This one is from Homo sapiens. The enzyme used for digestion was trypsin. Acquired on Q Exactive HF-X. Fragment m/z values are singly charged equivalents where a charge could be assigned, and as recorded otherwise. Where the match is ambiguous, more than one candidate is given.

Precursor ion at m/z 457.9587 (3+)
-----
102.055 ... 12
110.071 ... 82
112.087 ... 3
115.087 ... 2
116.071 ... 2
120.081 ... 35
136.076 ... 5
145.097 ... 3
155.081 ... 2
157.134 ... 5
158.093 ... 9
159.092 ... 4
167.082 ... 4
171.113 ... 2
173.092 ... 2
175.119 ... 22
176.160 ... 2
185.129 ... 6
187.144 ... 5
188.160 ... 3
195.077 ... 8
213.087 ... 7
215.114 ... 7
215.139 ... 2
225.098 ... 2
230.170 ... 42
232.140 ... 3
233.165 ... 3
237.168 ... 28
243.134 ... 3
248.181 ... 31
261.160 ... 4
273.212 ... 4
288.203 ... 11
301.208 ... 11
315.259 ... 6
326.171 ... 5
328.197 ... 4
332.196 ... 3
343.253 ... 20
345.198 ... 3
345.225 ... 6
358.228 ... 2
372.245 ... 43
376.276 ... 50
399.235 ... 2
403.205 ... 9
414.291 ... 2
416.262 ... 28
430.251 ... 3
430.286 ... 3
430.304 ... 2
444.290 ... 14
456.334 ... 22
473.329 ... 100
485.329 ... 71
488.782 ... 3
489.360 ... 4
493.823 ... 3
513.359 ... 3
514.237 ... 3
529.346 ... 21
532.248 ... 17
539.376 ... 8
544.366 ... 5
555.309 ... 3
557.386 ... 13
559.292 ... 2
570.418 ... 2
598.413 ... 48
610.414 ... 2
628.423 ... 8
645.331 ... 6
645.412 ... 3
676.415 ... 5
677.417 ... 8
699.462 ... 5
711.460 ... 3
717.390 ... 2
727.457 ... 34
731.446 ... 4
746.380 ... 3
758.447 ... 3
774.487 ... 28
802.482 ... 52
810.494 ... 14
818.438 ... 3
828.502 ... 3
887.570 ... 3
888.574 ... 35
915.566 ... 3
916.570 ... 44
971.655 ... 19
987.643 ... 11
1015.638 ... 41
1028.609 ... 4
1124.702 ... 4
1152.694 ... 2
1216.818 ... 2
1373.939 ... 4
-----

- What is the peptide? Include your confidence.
  (+229.16)-AAILETAPK(+229.16)
Conf.: 0.99

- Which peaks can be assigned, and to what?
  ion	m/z
y1	376.276
y2	473.329
y2++	237.168
y3	544.366
y4	645.412
b1	301.208
b2	372.245
b3	485.329
b4	598.413
b5	727.457
b6	828.502
b6-H2O	810.494
a1	273.212
a4	570.418
a5	699.462
E immonium	102.055
intact tag	230.170